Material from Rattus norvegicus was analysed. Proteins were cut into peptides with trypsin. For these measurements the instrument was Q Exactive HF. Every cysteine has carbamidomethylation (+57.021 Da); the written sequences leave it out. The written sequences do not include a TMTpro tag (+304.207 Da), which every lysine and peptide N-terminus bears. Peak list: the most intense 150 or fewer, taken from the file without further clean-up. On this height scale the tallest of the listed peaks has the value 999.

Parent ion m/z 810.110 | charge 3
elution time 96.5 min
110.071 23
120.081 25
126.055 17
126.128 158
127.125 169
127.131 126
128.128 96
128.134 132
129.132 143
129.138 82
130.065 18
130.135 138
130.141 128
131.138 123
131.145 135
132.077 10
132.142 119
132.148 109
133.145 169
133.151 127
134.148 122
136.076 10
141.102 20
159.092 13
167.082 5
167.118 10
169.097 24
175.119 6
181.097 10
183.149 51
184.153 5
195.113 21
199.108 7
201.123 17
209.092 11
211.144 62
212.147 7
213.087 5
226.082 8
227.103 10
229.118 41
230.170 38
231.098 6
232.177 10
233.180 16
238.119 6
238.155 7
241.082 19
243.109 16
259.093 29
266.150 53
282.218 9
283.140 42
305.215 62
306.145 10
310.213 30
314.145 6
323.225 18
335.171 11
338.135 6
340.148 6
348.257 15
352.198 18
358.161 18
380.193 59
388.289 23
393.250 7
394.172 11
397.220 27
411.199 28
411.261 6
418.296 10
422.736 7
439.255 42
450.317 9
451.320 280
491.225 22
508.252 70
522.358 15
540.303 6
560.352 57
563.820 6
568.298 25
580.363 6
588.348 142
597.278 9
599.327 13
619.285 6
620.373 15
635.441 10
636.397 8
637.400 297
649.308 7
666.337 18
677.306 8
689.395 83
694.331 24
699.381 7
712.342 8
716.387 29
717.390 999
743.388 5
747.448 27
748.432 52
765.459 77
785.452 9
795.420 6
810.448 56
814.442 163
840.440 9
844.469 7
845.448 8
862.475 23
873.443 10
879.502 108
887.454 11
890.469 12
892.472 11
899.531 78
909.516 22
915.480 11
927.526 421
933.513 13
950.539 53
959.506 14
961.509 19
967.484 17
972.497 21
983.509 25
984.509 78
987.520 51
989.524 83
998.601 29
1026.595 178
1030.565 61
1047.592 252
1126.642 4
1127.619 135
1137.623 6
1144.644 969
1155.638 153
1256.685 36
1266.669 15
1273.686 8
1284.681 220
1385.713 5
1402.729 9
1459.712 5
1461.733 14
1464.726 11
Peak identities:
ion	m/z
y1 +K	451.320
y2 +W	637.400
y3 +Q	765.459
y4 +N	879.502
y5 +A	950.539
y6 +P	1047.592
y7 +P	1144.644
y8 +E	1273.686
y9 +E	1402.729
b2 +PW	588.348
b3 +E	717.390
b4 +P	814.442
b5 +L	927.526
b6 +V	1026.595
b7 +E	1155.638
b8 +E	1284.681
y2-NH3	620.373
y3-H2O	747.448
y3-NH3	748.432
y4-NH3	862.475
y5-NH3	933.513
y6-NH3	1030.565
y7-NH3	1127.619
y9-NH3	1385.713
b3-H2O	699.381
b5-H2O	909.516
b7-H2O	1137.623
b8-H2O	1266.669
a2	560.352
a3	689.395
a5	899.531
a6	998.601
a8	1256.685
int(PA-CO)	141.102
int(PP-CO)	167.118
int(PA)	169.097
int(PL-CO)	183.149
int(PP)	195.113
int(EP-CO)	199.108
int(VE-CO)	201.123
int(EP-H2O)	209.092
int(PL)	211.144
int(EP)	227.103
int(VE)	229.118
int(EE-CO)	231.098
int(EE-H2O)	241.082
int(NQ)	243.109
int(EE)	259.093
int(PPA)	266.150
int(PAN)	283.140
int(PLV)	310.213
int(ANQ)	314.145
int(VEE-H2O)	340.148
int(VEE)	358.161
int(PPAN)	380.193
int(PANQ)	411.199
int(EPLV)	439.255
int(PPANQ)	508.252
int(PLVEE)	568.298
int(PANQW)	597.278
int(PPANQW)	694.331
imm(W)	159.092
whole tag	305.215
tag reporter	126.128
tag reporter	127.125
tag reporter	127.131
tag reporter	128.128
tag reporter	128.134
tag reporter	129.132
tag reporter	129.138
tag reporter	130.135
tag reporter	130.141
tag reporter	131.138
tag reporter	131.145
tag reporter	132.142
tag reporter	132.148
tag reporter	133.145
tag reporter	133.151
tag reporter	134.148
int(PL-CO) M+1	184.153
int(PL) M+1	212.147
Matches:
1. PWEPLVEEPPANQWK 0.99
Mods: only the fixed ones
Molecular formula: C102[13C]14H172N22[15N]4O30
Calculated monoisotopic mass: 2427.3084 Da
Backbone bonds with an ion: 13 of 14
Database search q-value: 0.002
From protein: NADH dehydrogenase [ubiquinone] 1 alpha subcomplex subunit 5 (Ndufa5, Q63362)